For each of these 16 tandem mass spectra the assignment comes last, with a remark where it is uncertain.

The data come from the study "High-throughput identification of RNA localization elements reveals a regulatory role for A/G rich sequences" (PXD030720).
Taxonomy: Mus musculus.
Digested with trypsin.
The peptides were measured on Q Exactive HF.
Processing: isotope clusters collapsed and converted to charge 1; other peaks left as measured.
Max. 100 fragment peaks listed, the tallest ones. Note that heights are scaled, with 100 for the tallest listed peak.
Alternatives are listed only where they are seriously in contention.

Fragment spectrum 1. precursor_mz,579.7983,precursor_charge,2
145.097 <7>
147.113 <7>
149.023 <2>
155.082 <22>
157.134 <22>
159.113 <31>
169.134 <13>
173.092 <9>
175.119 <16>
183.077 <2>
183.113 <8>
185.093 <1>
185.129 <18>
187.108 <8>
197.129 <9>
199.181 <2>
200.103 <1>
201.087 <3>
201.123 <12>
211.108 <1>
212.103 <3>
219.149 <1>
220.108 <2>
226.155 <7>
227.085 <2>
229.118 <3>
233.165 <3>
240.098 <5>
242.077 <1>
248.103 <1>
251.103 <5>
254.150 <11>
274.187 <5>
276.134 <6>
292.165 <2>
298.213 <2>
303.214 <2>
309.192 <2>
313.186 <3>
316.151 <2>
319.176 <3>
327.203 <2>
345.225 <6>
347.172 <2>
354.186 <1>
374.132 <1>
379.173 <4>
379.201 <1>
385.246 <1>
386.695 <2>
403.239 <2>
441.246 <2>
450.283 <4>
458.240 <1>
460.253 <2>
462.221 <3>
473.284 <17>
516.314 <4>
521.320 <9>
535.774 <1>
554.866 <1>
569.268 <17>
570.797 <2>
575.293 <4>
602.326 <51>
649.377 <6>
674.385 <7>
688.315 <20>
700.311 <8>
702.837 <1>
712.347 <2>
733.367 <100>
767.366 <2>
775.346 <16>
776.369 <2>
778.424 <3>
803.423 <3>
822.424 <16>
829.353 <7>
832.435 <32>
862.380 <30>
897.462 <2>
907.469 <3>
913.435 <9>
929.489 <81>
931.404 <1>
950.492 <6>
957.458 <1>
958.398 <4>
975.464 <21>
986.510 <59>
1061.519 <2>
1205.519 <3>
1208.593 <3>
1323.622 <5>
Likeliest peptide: ATGPVMEQAVR (prob. 0.99)
Modifications: none; Precursor error: -3.7 ppm; Backbone bonds with an ion: 9 of 10; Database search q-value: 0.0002; Source protein: Probable ATP-dependent RNA helicase DDX56 (Ddx56, Q9D0R4); Protein positions: 74-84; Precursor neutral mass: 1157.582 Da
Annotated peaks:
- 175.119: y1
- 274.187: y2
- 345.225: y3
- 473.284: y4
- 602.326: y5
- 733.367: y6
- 832.435: y7
- 929.489: y8
- 986.510: y9
- 173.092: b2
- 535.774: y10-NH3^2
- 155.082: b2-H2O
- 212.103: b3-H2O
- 145.097: a2
- 570.797: precursor-H2O^2
- 169.134: int. PV-CO
- 197.129: int. PV
- 200.103: int. QA
- 254.150: int. GPV

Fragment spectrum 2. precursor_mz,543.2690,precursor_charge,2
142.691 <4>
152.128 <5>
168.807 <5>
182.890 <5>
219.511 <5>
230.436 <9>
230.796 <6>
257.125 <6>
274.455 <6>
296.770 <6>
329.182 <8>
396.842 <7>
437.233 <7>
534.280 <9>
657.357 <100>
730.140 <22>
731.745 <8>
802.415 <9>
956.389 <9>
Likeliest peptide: NWQHKNMK (prob. 0.55); another sequence or form (prob. 0.45)
Precursor neutral mass: 1084.523 Da
Annotated peaks:
- 657.357: y5
- 329.182: y5^2

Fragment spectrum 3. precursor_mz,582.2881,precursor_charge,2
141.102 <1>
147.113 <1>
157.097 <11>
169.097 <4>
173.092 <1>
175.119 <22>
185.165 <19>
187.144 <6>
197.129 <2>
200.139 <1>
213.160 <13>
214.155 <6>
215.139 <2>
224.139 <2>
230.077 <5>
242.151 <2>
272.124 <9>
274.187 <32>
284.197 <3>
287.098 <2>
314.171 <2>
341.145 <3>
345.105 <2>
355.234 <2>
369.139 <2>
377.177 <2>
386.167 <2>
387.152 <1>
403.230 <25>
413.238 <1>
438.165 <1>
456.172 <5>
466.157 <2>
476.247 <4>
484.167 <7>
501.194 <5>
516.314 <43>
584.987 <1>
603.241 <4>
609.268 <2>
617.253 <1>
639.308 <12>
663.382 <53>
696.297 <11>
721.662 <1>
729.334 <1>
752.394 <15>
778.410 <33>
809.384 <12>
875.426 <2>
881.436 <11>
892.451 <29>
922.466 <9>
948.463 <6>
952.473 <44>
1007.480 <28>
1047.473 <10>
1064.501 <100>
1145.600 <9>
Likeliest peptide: VGDNDFLEVR (prob. 0.99)
Modifications: none; Precursor error: -0.2 ppm; Backbone bonds with an ion: 9 of 9; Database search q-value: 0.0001; Source protein: GTP-binding protein 1 (Gtpbp1, O08582); Protein positions: 153-162; Precursor neutral mass: 1162.562 Da
Annotated peaks:
- 175.119: y1
- 274.187: y2
- 403.230: y3
- 516.314: y4
- 663.382: y5
- 778.410: y6
- 892.451: y7
- 1007.480: y8
- 1064.501: y9
- 157.097: b2
- 272.124: b3
- 386.167: b4
- 501.194: b5
- 875.426: y7-NH3
- 1047.473: y9-NH3
- 369.139: b4-NH3
- 484.167: b5-NH3
- 230.077: int. DN
- 287.098: int. GDN
- 345.105: int. DND

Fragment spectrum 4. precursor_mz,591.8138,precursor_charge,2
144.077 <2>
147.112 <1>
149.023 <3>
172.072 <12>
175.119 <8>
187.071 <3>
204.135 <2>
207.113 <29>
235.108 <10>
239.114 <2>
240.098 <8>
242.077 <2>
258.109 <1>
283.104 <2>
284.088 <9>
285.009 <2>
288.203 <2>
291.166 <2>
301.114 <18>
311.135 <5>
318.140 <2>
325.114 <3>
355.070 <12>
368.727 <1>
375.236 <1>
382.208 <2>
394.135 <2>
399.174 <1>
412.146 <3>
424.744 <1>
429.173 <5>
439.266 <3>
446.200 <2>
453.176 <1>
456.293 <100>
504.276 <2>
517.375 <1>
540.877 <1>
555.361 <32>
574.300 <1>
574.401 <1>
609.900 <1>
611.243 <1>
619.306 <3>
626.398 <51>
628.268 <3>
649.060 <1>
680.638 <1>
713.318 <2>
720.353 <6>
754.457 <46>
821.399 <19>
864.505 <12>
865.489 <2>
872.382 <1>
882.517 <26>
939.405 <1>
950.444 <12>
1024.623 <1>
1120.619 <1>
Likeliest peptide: NGEQQAVPALR (prob. 0.99)
Modifications: none; Precursor error: -1.9 ppm; Backbone bonds with an ion: 8 of 10; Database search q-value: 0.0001; Source protein: Protein disulfide-isomerase A5 (Pdia5, Q921X9); Protein positions: 358-368; Precursor neutral mass: 1181.613 Da
Annotated peaks:
- 175.119: y1
- 288.203: y2
- 456.293: y4
- 555.361: y5
- 626.398: y6
- 754.457: y7
- 882.517: y8
- 172.072: b2
- 301.114: b3
- 429.173: b4
- 628.268: b6
- 439.266: y4-NH3
- 865.489: y8-NH3
- 283.104: b3-H2O
- 284.088: b3-NH3
- 412.146: b4-NH3
- 611.243: b6-NH3
- 144.077: a2
- 187.071: int. GE
- 240.098: int. EQ-H2O
- 258.109: int. EQ

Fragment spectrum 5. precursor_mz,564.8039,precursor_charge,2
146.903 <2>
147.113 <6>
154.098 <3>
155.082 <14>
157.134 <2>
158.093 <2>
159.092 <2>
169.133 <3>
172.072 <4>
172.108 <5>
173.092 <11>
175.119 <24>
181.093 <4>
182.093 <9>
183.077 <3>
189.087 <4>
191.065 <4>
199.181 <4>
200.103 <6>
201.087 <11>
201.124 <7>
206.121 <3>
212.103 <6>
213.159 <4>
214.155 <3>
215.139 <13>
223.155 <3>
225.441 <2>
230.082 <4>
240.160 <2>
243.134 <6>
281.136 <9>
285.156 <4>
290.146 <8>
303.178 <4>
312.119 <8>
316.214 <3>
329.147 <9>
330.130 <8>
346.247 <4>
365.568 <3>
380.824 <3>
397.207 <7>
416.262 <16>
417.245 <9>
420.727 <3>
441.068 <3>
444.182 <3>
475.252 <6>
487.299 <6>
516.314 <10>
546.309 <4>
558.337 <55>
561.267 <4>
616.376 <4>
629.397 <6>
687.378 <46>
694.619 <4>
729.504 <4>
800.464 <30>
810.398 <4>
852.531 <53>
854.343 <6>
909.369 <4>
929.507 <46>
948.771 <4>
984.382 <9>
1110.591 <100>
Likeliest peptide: QAELEAAIQR (prob. 0.99)
Modifications: none; Precursor error: -0.2 ppm; Backbone bonds with an ion: 8 of 9; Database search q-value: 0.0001; Source protein: Putative RNA polymerase II subunit B1 CTD phosphatase Rpap2 (Rpap2, Q8VC34); Protein positions: 41-50; Precursor neutral mass: 1127.593 Da
Annotated peaks:
- 175.119: y1
- 303.178: y2
- 416.262: y3
- 487.299: y4
- 558.337: y5
- 687.378: y6
- 800.464: y7
- 929.507: y8
- 200.103: b2
- 329.147: b3
- 158.093: y1-NH3
- 182.093: b2-H2O
- 183.077: b2-NH3
- 312.119: b3-NH3
- 172.108: a2

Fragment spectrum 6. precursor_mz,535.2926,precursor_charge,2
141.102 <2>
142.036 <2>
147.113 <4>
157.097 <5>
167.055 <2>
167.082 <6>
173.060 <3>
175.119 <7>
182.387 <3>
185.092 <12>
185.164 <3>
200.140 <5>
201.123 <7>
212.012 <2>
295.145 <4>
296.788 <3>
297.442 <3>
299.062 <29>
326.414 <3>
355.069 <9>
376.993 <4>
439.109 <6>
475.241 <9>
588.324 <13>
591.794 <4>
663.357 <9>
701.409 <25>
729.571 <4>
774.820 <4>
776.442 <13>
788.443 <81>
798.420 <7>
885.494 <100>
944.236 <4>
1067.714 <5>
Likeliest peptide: (+42.01)-AAPSLLNWR (prob. 0.99)
Modifications: acetylation on the N-terminus; Precursor error: -0.9 ppm; Backbone bonds with an ion: 6 of 8; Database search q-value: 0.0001; Source protein: Host cell factor 2 (Hcfc2, Q9D968); Protein positions: 2-10; Precursor neutral mass: 1068.571 Da
Annotated peaks:
- 175.119: y1
- 475.241: y3
- 588.324: y4
- 701.409: y5
- 788.443: y6
- 885.494: y7
- 185.092: b2
- 167.082: b2-H2O
- 157.097: a2
- 201.123: int. SL

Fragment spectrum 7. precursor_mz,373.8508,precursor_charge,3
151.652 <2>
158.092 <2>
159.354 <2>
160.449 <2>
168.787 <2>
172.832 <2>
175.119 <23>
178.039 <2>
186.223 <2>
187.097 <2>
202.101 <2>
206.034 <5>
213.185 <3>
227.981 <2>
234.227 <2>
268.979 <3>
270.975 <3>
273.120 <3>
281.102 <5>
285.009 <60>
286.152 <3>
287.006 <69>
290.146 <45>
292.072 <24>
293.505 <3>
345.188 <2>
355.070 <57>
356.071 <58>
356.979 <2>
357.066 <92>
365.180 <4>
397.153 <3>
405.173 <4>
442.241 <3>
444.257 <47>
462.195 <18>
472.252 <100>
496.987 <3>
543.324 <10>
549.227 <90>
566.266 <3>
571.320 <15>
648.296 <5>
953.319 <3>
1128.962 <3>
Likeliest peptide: RESVVSGDDR (prob. 0.99)
Modifications: none; Precursor error: -0.9 ppm; Backbone bonds with an ion: 8 of 9; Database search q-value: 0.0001; Source protein: Microtubule-associated protein 1B (Map1b, P14873); Protein positions: 987-996; Precursor neutral mass: 1118.531 Da
Annotated peaks:
- 175.119: y1
- 290.146: y2
- 405.173: y3
- 462.195: y4
- 549.227: y5
- 648.296: y6
- 286.152: b2
- 187.097: b3^2
- 472.252: b4
- 571.320: b5
- 158.092: y1-NH3
- 273.120: y2-NH3
- 365.180: y7-H2O^2
- 345.188: a3
- 444.257: a4
- 543.324: a5

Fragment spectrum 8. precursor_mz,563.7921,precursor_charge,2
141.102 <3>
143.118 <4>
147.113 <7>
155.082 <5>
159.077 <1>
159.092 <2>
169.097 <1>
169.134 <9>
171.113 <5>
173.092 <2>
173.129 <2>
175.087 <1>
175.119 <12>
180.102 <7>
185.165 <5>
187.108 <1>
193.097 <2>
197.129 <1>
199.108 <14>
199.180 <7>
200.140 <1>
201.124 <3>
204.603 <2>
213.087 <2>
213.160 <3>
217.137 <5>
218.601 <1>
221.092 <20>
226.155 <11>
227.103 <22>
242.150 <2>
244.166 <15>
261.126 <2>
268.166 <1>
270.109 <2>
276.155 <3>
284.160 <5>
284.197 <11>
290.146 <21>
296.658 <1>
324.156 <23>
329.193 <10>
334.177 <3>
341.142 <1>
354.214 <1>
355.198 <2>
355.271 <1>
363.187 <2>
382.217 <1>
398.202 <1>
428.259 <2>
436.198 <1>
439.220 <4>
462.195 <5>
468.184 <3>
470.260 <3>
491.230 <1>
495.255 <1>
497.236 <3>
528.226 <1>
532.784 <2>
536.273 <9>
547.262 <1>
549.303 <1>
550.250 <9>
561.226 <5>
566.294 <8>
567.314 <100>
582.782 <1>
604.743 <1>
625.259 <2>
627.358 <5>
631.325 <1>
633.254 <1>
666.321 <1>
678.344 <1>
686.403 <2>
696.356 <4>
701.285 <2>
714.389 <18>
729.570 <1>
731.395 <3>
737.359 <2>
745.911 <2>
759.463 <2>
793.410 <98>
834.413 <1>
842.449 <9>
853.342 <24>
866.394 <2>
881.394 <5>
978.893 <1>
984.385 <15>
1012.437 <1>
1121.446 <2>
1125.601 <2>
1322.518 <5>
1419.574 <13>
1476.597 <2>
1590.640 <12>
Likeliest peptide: YGIPEPPEPK (prob. 0.99)
Modifications: none; Precursor error: -0.9 ppm; Backbone bonds with an ion: 7 of 9; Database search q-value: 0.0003; Precursor neutral mass: 1125.570 Da
Annotated peaks:
- 147.113: y1
- 244.166: y2
- 470.260: y4
- 567.314: y5
- 284.160: y5^2
- 696.356: y6
- 793.410: y7
- 221.092: b2
- 334.177: b3
- 226.155: y2-H2O
- 355.198: y3-H2O
- 549.303: y5-H2O
- 678.344: y6-H2O
- 193.097: a2
- 268.166: int. GIP
- 324.156: int. PEP
- 550.250: int. PEPPE

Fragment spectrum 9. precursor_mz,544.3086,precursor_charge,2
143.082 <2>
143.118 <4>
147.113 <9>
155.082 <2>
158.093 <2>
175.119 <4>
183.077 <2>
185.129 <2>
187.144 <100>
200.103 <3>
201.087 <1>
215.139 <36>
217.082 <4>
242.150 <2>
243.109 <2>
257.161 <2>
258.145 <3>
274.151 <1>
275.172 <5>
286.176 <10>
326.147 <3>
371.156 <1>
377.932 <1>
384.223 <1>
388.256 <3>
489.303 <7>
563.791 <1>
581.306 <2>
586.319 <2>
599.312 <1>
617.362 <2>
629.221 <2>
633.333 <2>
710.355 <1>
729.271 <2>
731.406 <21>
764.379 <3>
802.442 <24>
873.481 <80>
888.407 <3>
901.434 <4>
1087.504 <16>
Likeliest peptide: ITAKGDINQK (prob. 0.98)
Modifications: none; Precursor error: -0.6 ppm; Backbone bonds with an ion: 5 of 9; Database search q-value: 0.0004; Source protein: Activating transcription factor 7-interacting protein 1 (Atf7ip, Q7TT18); Protein positions: 619-628; Precursor neutral mass: 1086.603 Da
Annotated peaks:
- 147.113: y1
- 275.172: y2
- 802.442: y7
- 873.481: y8
- 215.139: b2
- 286.176: b3
- 586.319: b6
- 257.161: y2-H2O
- 258.145: y2-NH3
- 599.312: y5-H2O
- 187.144: a2
- 243.109: int. NQ

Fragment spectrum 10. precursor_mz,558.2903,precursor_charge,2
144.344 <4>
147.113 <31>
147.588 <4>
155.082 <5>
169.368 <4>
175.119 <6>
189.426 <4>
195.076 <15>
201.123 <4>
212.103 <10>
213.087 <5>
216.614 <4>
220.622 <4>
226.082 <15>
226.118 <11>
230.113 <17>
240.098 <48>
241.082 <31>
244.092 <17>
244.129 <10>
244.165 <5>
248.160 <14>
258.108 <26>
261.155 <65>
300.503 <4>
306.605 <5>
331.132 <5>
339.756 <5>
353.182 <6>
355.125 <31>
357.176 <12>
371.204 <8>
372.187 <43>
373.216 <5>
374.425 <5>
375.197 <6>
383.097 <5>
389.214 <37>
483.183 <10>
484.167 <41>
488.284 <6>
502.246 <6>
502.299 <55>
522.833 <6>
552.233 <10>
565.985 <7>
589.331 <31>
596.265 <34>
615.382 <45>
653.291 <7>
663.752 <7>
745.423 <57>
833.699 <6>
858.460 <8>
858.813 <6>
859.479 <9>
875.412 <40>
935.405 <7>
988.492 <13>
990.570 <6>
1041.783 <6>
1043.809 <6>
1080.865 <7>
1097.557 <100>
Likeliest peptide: QENELLQNK (prob. 0.99)
Modifications: none; Precursor error: +3.8 ppm; Backbone bonds with an ion: 6 of 8; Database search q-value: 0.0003; Source protein: Macoilin (Maco1, Q7TQE6); Protein positions: 430-438; Precursor neutral mass: 1114.566 Da
Annotated peaks:
- 147.113: y1
- 261.155: y2
- 389.214: y3
- 502.299: y4
- 615.382: y5
- 858.460: y7
- 258.108: b2
- 244.129: y2-NH3
- 371.204: y3-H2O
- 372.187: y3-NH3
- 240.098: b2-H2O
- 241.082: b2-NH3
- 355.125: b3-NH3
- 483.183: b4-H2O
- 484.167: b4-NH3
- 596.265: b5-H2O
- 230.113: a2
- 226.082: int. EN-H2O
- 244.092: int. EN
- 357.176: int. NEL

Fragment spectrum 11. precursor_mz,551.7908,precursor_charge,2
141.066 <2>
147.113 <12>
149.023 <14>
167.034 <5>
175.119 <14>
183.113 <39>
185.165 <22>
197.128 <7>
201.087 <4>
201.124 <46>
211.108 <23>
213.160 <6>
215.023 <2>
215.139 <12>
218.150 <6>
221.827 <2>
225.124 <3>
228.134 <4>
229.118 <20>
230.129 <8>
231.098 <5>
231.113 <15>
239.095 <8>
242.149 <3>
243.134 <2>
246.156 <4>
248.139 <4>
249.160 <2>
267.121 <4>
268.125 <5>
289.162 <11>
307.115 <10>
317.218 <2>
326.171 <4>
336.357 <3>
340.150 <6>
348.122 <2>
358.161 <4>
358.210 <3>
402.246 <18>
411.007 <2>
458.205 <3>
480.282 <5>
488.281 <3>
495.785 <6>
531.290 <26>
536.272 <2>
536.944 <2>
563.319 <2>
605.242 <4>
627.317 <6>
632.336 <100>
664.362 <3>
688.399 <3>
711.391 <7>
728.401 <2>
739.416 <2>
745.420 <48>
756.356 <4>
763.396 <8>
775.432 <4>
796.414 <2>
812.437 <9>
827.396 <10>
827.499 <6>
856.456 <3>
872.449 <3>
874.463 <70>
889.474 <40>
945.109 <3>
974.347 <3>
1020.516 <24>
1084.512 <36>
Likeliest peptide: EVELTEINR (prob. 0.99)
Modifications: none; Precursor error: +0.4 ppm; Backbone bonds with an ion: 7 of 8; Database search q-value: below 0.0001; Source protein: 1-phosphatidylinositol 4,5-bisphosphate phosphodiesterase beta-3 (Plcb3, P51432); Protein positions: 1118-1126; Precursor neutral mass: 1101.567 Da
Annotated peaks:
- 175.119: y1
- 289.162: y2
- 402.246: y3
- 531.290: y4
- 632.336: y5
- 745.420: y6
- 874.463: y7
- 229.118: b2
- 358.161: b3
- 728.401: y6-NH3
- 856.456: y7-H2O
- 211.108: b2-H2O
- 340.150: b3-H2O
- 796.414: b7-H2O
- 201.124: a2
- 197.128: int. LT-H2O
- 215.139: int. LT
- 225.124: int. EL-H2O
- 228.134: int. IN
- 231.098: int. TE
- 243.134: int. EL

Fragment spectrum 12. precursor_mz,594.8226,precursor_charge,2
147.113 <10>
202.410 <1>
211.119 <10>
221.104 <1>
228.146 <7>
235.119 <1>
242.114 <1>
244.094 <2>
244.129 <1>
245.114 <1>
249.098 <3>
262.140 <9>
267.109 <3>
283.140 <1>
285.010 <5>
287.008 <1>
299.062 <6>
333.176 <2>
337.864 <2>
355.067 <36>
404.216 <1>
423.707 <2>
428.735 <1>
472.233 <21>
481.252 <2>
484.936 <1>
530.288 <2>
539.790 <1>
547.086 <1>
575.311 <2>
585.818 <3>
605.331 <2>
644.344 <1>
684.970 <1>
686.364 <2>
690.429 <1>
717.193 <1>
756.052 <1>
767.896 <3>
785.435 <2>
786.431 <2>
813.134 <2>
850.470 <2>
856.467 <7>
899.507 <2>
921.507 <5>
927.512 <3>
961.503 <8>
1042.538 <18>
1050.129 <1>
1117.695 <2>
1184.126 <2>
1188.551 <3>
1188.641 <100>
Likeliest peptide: ARPPYTVAADK (prob. 0.99)
Modifications: none; Precursor error: +0.7 ppm; Backbone bonds with an ion: 6 of 10; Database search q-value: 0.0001; Source protein: tRNA endonuclease ANKZF1 (Ankzf1, Q80UU1); Protein positions: 590-600; Precursor neutral mass: 1187.631 Da
Annotated peaks:
- 147.113: y1
- 262.140: y2
- 333.176: y3
- 404.216: y4
- 961.503: y9
- 481.252: y9^2
- 228.146: b2
- 686.364: b6
- 785.435: b7
- 856.467: b8
- 428.735: b8^2
- 927.512: b9
- 1042.538: b10
- 244.129: y2-H2O
- 245.114: y2-NH3
- 211.119: b2-NH3
- 899.507: a9
- 585.818: precursor-H2O^2
- 1188.641: precursor

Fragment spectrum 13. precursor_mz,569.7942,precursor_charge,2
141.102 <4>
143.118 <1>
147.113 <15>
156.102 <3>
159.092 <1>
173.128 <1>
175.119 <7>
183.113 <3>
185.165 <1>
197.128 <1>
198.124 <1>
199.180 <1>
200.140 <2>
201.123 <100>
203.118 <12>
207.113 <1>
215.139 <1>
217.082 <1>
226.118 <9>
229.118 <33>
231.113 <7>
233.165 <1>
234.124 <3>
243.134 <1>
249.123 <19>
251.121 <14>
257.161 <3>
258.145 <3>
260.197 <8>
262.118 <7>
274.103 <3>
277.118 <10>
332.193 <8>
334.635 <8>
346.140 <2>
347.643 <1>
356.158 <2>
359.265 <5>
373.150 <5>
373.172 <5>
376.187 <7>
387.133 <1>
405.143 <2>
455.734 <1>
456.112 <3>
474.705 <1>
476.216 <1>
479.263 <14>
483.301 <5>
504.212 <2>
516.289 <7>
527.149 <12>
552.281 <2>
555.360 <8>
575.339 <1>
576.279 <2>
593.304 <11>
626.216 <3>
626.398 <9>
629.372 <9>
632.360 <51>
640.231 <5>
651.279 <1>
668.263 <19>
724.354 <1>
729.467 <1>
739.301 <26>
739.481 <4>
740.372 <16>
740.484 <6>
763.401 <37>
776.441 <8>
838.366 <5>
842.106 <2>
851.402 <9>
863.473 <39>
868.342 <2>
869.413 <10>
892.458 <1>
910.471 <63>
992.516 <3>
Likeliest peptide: DIFMGSEVIK (prob. 0.99)
Modifications: none; Precursor error: -0.1 ppm; Backbone bonds with an ion: 8 of 9; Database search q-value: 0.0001; Source protein: Nuclear RNA export factor 7 (Nxf7, Q80SZ6); Protein positions: 378-387; Precursor neutral mass: 1137.574 Da
Annotated peaks:
- 147.113: y1
- 260.197: y2
- 359.265: y3
- 575.339: y5
- 632.360: y6
- 763.401: y7
- 910.471: y8
- 455.734: y8^2
- 229.118: b2
- 376.187: b3
- 651.279: b6
- 892.458: y8-H2O
- 201.123: a2
- 217.082: int. SE
- 274.103: int. GSE
- 373.172: int. GSEV
- 405.143: int. MGSE

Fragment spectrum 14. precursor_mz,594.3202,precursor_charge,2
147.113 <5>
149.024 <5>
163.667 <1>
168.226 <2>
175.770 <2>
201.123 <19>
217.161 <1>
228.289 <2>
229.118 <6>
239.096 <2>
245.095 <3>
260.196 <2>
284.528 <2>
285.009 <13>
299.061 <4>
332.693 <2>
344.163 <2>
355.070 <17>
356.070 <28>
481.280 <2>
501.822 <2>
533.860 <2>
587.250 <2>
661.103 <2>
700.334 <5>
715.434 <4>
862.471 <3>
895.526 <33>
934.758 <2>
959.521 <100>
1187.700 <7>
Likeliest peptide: VEPM(+15.99)VDQLLK (prob. 0.99)
Modifications: oxidation on M4; Precursor error: -0.8 ppm; Backbone bonds with an ion: 5 of 9; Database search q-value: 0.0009; Source protein: Isoleucine--tRNA ligase, cytoplasmic (Iars1, Q8BU30); Protein positions: 419-428; Precursor neutral mass: 1186.626 Da
Annotated peaks:
- 147.113: y1
- 260.196: y2
- 715.434: y6
- 862.471: y7
- 959.521: y8
- 229.118: b2
- 895.526: y8-CH4SO
- 201.123: a2
- 245.095: int. PM(+15.99)
- 344.163: int. PM(+15.99)V
- 587.250: int. PM(+15.99)VDQ
- 700.334: int. PM(+15.99)VDQL

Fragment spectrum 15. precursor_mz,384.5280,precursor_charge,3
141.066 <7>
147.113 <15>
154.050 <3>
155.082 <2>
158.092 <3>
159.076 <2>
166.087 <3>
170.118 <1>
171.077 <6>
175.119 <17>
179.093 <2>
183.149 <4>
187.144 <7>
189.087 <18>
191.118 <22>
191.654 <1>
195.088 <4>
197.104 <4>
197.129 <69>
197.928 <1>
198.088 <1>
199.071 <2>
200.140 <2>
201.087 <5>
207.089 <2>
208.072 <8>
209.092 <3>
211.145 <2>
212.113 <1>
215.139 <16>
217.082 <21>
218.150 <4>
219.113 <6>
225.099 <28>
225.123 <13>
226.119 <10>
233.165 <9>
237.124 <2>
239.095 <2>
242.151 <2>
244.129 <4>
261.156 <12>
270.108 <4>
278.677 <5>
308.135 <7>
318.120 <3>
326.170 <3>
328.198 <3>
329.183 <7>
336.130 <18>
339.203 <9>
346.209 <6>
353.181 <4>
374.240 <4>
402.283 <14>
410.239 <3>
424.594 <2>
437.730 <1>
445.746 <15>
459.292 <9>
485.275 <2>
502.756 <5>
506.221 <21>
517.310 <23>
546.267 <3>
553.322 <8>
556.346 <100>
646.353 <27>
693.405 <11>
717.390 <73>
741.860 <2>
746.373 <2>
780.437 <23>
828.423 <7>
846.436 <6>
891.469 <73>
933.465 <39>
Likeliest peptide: FASEAEDKVR (prob. 0.99)
Modifications: none; Precursor error: +0.3 ppm; Backbone bonds with an ion: 8 of 9; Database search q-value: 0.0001; Source protein: Leucine--tRNA ligase, cytoplasmic (Lars1, Q8BMJ2); Protein positions: 1042-1051; Precursor neutral mass: 1150.562 Da
Annotated peaks:
- 175.119: y1
- 402.283: y3
- 517.310: y4
- 646.353: y5
- 717.390: y6
- 846.436: y7
- 933.465: y8
- 502.756: y9^2
- 219.113: b2
- 506.221: b5
- 158.092: y1-NH3
- 828.423: y7-H2O
- 191.118: a2

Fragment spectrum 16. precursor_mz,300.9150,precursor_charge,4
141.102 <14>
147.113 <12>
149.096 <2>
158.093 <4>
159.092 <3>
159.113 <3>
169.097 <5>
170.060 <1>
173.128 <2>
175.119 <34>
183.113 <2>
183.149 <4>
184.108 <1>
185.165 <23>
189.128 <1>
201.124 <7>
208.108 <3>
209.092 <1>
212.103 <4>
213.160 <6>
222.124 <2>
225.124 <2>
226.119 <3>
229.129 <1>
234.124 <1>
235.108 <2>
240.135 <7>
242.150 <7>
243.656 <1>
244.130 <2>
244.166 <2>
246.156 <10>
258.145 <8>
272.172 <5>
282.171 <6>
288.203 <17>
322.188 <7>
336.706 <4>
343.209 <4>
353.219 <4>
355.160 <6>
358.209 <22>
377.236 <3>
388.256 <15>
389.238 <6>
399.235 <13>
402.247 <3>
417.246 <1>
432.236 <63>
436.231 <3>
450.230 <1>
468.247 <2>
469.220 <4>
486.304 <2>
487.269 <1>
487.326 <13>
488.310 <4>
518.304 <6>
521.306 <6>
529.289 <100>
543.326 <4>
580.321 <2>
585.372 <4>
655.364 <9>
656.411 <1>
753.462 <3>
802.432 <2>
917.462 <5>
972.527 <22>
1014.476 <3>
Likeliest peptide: DIHYSVKPNK (prob. 0.90)
Modifications: none; Precursor error: +0.8 ppm; Backbone bonds with an ion: 6 of 9; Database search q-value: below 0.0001; Source protein: Ribosome maturation protein SBDS (Sbds, P70122); Protein positions: 139-148; Precursor neutral mass: 1199.631 Da
Annotated peaks:
- 147.113: y1
- 358.209: y3
- 486.304: y4
- 243.656: y4^2
- 585.372: y5
- 336.706: y6^2
- 972.527: y8
- 244.130: y2-NH3
- 201.124: a2